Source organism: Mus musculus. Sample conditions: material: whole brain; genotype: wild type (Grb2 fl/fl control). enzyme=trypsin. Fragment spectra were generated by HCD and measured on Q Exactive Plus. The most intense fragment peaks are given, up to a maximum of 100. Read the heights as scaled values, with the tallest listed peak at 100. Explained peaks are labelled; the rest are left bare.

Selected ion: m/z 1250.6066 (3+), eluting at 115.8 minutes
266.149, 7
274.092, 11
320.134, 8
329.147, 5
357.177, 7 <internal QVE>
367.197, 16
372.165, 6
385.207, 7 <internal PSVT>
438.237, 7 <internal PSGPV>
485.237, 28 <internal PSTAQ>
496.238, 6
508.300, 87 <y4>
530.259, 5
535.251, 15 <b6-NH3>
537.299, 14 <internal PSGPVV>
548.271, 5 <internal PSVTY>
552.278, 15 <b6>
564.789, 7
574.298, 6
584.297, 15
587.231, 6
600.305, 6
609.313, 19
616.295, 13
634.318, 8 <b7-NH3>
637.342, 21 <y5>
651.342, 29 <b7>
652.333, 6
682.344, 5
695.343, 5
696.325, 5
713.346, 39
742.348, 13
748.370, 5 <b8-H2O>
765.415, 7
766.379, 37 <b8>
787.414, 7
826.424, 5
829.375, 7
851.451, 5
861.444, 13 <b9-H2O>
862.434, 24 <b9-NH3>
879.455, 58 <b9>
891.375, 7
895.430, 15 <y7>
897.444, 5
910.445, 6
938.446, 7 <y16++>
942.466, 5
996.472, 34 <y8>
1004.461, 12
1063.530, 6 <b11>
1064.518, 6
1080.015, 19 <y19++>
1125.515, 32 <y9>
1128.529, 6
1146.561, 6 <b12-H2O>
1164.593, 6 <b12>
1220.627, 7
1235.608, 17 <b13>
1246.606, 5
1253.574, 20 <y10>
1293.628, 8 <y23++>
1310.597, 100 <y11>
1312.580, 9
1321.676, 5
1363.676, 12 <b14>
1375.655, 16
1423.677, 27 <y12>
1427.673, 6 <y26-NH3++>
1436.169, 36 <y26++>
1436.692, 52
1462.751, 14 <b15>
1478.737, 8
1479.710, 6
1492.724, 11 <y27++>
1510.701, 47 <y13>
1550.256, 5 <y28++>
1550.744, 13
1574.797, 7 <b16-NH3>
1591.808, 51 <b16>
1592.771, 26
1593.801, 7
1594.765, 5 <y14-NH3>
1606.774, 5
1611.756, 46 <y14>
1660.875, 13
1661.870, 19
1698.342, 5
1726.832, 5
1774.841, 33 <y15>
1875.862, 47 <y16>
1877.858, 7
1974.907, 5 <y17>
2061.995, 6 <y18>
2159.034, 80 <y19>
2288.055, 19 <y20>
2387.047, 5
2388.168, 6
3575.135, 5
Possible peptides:
1) NPSGPVVDLPSTAQVEPSVTYTSLGQETEEEPHVR | 99%
Elemental formula: C161H253N43O60
Monoisotopic mass: 3748.8068 Da
Protein: Solute carrier family 35 member F1 (Slc35f1, Q8BGK5)
Residues: 372-406
Neutral mass: 3748.798 Da
Residues whose order the peaks leave open: N1-V6, P10-S11, P32-R35